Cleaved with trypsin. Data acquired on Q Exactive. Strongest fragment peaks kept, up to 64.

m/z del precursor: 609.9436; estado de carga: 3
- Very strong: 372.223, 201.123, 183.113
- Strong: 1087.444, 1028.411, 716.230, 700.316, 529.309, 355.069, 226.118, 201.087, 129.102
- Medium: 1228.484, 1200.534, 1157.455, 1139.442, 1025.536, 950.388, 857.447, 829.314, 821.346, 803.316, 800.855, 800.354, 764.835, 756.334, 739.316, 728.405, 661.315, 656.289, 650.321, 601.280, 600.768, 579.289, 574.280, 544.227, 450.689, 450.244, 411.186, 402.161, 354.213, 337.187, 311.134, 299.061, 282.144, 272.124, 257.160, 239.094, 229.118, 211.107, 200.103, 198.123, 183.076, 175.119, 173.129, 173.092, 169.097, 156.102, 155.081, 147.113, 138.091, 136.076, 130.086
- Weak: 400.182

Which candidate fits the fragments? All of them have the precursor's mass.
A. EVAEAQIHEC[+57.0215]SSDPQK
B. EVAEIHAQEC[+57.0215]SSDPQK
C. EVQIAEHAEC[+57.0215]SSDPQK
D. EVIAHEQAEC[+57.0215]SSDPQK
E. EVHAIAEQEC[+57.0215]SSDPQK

Candidate A, EVAEAQIHEC[+57.0215]SSDPQK. Matches (b and y ions) = 15 for A, 11 for B, 9 for C, 9 for D and 9 for E.

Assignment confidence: 99%
Assignments: 372.223 y(3), 201.123 a(2), 201.087 int AE, 226.118 int PQ, 700.316 y(12) 2+, 1087.444 y(9), 129.102 y(1)-H2O, 173.092 int AE-CO, 950.388 y(8), 800.855 y(14) 2+ iso1, 544.227 y(9) 2+, 200.103 int AQ, 147.113 y(1), 282.144 b(3)-H2O, 800.354 y(14) 2+, 211.107 b(2)-H2O, 656.289 y(11)-NH3 2+, 229.118 b(2), 138.091 y(2) 2+, 1200.534 y(10), 450.244 int AQIH, 821.346 y(7), 600.768 y(10) 2+, 764.835 y(13) 2+, 183.076 int AE-H2O, 198.123 int PQ-CO, 272.124 int AEA, 574.280 y(5), 411.186 b(4)-H2O, 661.315 y(6), 130.086 y(1)-NH3, 354.213 y(3)-H2O, 257.160 y(2)-H2O, 400.182 int AEAQ